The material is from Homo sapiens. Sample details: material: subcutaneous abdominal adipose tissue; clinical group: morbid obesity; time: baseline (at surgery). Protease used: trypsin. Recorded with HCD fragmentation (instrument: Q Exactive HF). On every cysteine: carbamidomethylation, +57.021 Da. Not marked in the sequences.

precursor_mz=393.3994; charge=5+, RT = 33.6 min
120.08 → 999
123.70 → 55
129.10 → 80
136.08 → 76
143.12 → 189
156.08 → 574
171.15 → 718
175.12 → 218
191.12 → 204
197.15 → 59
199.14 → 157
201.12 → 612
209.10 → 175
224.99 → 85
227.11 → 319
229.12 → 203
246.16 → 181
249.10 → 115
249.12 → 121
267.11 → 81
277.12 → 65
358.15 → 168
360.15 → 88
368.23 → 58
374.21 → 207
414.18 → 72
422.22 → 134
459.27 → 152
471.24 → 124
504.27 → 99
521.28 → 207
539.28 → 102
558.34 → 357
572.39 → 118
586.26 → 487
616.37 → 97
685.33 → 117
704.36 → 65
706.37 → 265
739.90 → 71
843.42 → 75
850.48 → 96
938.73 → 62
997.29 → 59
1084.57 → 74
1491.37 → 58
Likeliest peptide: AFEHAVSHLQHGQFQAR
Estimated confidence: very high, 99%
Other candidates: none close
Share of listed intensity explained: 31%; Cleavages seen: 8 of 16; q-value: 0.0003; Protein: Perilipin-4 (PLIN4, Q96Q06); Protein positions: 1206-1222; Protein's organism: Homo sapiens; Observed mass: 1961.961 Da; Stretches of unproven order: A1-E3, H4-H8, L9-Q10, G12-Q13
What each peak is:
- F immonium, 120.08
- y1, 175.12
- a2, 191.12
- y2, 246.16
- y3, 374.21
- internal-FEH, 414.18
- y7++, 422.22
- y4, 521.28
- y14+++, 539.28
- y6, 706.37
- y7, 843.42
- y9, 1084.57